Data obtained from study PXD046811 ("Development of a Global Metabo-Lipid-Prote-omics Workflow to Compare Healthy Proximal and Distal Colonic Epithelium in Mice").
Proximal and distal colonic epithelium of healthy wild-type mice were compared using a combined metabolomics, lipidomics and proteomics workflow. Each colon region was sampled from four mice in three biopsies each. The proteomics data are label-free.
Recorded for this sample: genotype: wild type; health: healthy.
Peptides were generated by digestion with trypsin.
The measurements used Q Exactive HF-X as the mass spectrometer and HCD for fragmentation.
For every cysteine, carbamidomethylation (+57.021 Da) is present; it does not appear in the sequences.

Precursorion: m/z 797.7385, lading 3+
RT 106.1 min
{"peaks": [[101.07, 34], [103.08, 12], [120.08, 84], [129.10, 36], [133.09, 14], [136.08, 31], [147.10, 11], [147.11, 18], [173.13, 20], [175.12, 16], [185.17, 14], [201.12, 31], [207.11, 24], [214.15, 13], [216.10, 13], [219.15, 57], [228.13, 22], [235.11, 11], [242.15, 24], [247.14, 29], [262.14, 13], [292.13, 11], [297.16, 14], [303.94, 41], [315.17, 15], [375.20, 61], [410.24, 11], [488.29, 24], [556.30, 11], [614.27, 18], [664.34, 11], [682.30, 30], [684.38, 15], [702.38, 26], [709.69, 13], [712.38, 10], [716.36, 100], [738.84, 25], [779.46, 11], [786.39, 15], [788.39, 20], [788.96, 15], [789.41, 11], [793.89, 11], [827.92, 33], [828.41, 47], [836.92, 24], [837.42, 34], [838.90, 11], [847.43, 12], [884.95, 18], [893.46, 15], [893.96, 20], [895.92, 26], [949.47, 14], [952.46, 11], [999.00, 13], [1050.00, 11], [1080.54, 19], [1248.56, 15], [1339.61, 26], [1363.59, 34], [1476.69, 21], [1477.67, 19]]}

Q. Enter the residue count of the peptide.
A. A total of 21 residues.

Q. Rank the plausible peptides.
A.
1. FVQLINTVLN(deam)GDQHFMSALDK (near certain)

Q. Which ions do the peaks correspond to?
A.
| m/z | ion |
|---|---|
| 101.07 | immonium Q |
| 120.08 | immonium F |
| 129.10 | y1-H2O |
| 147.11 | y1 |
| 219.15 | a2 |
| 247.14 | b2 |
| 262.14 | y2 |
| 297.16 | internal-NTV-H2O |
| 315.17 | internal-NTV |
| 375.20 | b3 |
| 488.29 | b4 |
| 664.34 | y6 |
| 682.30 | y12++ |
| 738.84 | y13++ |
| 788.39 | y14++ |
| 838.90 | y15++ |
| 895.92 | y16++ |
| 952.46 | y17++ |
| 1248.56 | y11 |
| 1363.59 | y12 |
| 1476.69 | y13 |

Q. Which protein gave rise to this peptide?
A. Cullin-2 (Cul2, Q9D4H8), residues 350 to 370.

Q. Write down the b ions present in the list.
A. b2, b3 and b4.

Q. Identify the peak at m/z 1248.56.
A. That peak, m/z 1248.56, is y11: the last 11 residues (GDQHFMSALDK), charge 1+.

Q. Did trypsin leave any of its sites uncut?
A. No missed sites.